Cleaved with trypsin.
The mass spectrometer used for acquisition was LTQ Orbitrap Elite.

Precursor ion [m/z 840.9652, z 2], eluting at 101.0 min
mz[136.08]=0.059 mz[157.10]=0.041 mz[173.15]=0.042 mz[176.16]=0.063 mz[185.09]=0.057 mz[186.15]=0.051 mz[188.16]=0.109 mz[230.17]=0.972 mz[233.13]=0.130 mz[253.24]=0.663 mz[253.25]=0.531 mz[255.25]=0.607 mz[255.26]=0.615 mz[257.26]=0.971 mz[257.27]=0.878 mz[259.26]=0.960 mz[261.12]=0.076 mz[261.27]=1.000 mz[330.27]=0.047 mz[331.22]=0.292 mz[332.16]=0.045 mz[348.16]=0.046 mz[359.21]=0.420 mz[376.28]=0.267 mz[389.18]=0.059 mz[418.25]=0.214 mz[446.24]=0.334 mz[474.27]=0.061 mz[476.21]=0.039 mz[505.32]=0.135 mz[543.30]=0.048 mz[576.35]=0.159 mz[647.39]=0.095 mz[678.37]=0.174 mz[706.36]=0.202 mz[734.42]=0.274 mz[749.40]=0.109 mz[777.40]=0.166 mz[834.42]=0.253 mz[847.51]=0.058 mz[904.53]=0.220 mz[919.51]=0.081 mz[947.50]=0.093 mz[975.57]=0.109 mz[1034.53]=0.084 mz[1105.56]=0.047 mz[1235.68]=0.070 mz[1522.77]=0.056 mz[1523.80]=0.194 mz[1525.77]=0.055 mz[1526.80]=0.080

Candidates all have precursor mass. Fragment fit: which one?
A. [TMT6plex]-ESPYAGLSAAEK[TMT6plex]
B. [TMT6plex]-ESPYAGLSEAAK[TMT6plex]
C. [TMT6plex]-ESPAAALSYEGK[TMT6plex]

A, sequence [TMT6plex]-ESPYAGLSAAEK[TMT6plex].

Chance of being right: 99%
Assignments: 376.28 = y1, 505.32 = y2, 576.35 = y3, 647.39 = y4, 734.42 = y5, 847.51 = y6, 904.53 = y7, 975.57 = y8, 1235.68 = y10, 359.21 = b1, 446.24 = b2, 543.30 = b3, 706.36 = b4, 777.40 = b5, 834.42 = b6, 947.50 = b7, 1034.53 = b8, 331.22 = a1, 418.25 = a2, 678.37 = a4, 749.40 = a5, 919.51 = a7, 332.16 = int PYA, 348.16 = int SPY, 389.18 = int PYAG, 136.08 = Imm-Y, 230.17 = whole tag